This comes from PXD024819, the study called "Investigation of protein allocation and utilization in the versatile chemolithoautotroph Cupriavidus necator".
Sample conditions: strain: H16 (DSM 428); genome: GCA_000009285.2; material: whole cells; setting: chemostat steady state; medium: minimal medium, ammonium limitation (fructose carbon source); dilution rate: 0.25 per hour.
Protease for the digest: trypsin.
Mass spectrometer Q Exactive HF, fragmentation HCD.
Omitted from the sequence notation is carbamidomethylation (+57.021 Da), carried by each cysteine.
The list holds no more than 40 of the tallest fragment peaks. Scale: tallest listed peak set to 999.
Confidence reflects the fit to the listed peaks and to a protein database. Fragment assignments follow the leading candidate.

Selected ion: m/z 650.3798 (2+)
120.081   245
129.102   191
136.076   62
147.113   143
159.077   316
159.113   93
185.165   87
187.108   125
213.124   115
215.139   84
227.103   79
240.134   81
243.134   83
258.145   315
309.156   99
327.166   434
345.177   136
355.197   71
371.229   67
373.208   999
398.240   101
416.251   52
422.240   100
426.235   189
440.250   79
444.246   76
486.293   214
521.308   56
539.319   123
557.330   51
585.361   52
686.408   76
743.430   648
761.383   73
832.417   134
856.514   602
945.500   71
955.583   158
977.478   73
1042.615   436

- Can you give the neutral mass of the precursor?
  Computed: 1298.745 Da. Method: (m/z − 1.00728) × 2.

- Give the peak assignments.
  y1: 147.11
y3: 373.21
y4: 486.29
y5: 585.36
y6: 686.41
y7: 743.43
y8: 856.51
y9: 955.58
y10: 1042.62
b2: 159.08
b3: 258.15
b4: 345.18
b5: 444.25
b6: 557.33
y1-H2O: 129.10
y3-H2O: 355.20
b3-H2O: 240.13
b4-H2O: 327.17
b5-H2O: 426.24
b6-H2O: 539.32
a5: 416.25
internal VS-CO: 159.11
internal VS: 187.11
internal PE: 227.10
internal VLGT: 371.23

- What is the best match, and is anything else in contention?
  TGVSVLGTVLPEK (confidence 0.99)

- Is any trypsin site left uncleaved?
  No site was missed.